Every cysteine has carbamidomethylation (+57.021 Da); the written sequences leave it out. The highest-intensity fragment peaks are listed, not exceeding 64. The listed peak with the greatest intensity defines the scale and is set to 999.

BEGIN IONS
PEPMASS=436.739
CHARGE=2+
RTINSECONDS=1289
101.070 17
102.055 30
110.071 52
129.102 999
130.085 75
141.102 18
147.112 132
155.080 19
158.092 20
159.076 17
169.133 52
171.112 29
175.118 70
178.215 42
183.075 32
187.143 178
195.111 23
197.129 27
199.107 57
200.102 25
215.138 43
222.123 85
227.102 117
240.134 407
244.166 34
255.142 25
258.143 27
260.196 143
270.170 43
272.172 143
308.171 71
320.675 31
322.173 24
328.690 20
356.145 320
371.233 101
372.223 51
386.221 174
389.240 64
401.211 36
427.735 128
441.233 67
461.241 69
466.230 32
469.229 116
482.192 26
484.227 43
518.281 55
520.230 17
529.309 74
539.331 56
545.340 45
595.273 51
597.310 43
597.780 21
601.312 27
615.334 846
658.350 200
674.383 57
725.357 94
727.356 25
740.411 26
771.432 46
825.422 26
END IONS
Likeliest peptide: EKPEEIK
Certainty: fairly high, 90%
Mods: none
Matched intensity: 60%
Bonds covered: 6 of 6
Observed mass: 871.463 Da
Order not fixed by the main ion series: none
Assigned peaks: 147.112 is y1 | 260.196 is y2 | 389.240 is y3 | 518.281 is y4 | 615.334 is y5 | 308.171 is y5^2 | 372.223 is y6^2 | 258.143 is b2 | 129.102 is y1-H2O | 130.085 is y1-NH3 | 371.233 is y3-H2O | 240.134 is b2-H2O | 466.230 is b4-H2O | 595.273 is b5-H2O | 102.055 is a1 | 427.735 is precursor-H2O^2 | 356.145 is int PEE | 469.229 is int PEEI

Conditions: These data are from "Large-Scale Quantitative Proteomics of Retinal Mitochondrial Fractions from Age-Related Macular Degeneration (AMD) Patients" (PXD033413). The material is from Homo sapiens. Experimental condition: material: retinal pigment epithelium, organelle-enriched fraction; clinical group: no AMD (Minnesota Grading System stage 1). Protease used: trypsin. The data come from Orbitrap Fusion Lumos.